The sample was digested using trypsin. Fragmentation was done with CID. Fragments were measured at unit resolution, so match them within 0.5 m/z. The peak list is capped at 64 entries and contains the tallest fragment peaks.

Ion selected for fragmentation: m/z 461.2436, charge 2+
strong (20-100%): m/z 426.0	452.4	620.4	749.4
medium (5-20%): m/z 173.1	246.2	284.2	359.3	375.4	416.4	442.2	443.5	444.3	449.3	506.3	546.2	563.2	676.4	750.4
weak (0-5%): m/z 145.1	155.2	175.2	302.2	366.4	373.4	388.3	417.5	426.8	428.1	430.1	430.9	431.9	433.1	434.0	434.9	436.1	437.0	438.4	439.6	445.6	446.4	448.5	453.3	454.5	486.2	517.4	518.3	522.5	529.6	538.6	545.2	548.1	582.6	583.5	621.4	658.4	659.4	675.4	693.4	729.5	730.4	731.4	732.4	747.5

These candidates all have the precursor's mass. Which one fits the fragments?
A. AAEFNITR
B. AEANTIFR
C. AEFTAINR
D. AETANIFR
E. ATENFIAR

E: ATENFIAR. Match counts for b and y ions: 3 for A, 4 for B, 4 for C, 7 for D and 14 for E.

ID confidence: 99%
Annotated peaks:
* 145.1 = a2
* 173.1 = b2
* 175.2 = y1
* 246.2 = y2
* 284.2 = b3-H2O
* 359.3 = y3
* 416.4 = b4
* 417.5 = b4 isotope
* 426.0 = y7++
* 452.4 = parent-H2O++
* 506.3 = y4
* 546.2 = b5-NH3
* 563.2 = b5
* 620.4 = y5
* 621.4 = y5 isotope
* 658.4 = b6-H2O
* 659.4 = b6-NH3
* 676.4 = b6
* 729.5 = b7-H2O
* 730.4 = b7-NH3
* 747.5 = b7
* 749.4 = y6
* 750.4 = y6 isotope